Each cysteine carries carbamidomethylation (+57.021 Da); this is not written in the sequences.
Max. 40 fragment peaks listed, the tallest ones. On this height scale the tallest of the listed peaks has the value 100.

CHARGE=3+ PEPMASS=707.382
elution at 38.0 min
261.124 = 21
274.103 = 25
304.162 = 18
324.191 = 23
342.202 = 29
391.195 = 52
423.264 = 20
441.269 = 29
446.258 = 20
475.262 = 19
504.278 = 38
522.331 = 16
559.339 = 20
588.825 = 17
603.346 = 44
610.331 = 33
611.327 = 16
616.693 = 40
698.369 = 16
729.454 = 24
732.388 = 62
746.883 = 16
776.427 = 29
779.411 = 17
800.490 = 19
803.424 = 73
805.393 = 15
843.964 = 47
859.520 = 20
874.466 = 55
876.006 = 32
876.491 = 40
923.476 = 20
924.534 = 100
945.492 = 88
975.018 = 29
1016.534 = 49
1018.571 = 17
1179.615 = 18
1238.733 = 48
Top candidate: ELVVVSLSNYAAAAEVLSER
Estimated confidence: high
Modifications: none; Theoretical neutral mass: 2119.1161 Da; Backbone bonds with an ion: 12 of 19; Observed mass: 2119.124 Da; Residues whose order the peaks leave open: E1-V3, V5-N9, E19-R20
Fragment matches:
261.124 = 21 "?"
274.103 = 25 "?"
304.162 = 18 "y(2)+"
324.191 = 23 "b(3)-H2O+"
342.202 = 29 "b(3)+"
391.195 = 52 "y(3)+"
423.264 = 20 "b(4)-H2O+"
441.269 = 29 "b(4)+"
446.258 = 20 "?"
475.262 = 19 "?"
504.278 = 38 "y(4)+"
522.331 = 16 "b(5)-H2O+"
559.339 = 20 "?"
588.825 = 17 "?"
603.346 = 44 "y(5)+"
610.331 = 33 "?"
611.327 = 16 "?"
616.693 = 40 "?"
698.369 = 16 "?"
729.454 = 24 "?"
732.388 = 62 "y(6)+"
746.883 = 16 "?"
776.427 = 29 "?"
779.411 = 17 "?"
800.490 = 19 "?"
803.424 = 73 "y(7)+"
805.393 = 15 "?"
843.964 = 47 "?"
859.520 = 20 "?"
874.466 = 55 "y(8)+"
876.006 = 32 "?"
876.491 = 40 "?"
923.476 = 20 "?"
924.534 = 100 "?"
945.492 = 88 "y(9)+"
975.018 = 29 "?"
1016.534 = 49 "y(10)+"
1018.571 = 17 "?"
1179.615 = 18 "y(11)+"
1238.733 = 48 "?"

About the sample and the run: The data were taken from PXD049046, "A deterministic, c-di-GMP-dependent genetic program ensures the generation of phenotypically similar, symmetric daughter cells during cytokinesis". The origin of the sample is Myxococcus xanthus. Recorded for this sample: material: cells; treatment: biotin 100 µM and cephalexin 35 µg/ml; time: 4 h; medium: 1% CTT liquid medium; extract: streptavidin enrichment of biotinylated proteins, on-bead tryptic digest. Proteolysis was carried out with trypsin. Acquired on Orbitrap Exploris 480 with HCD.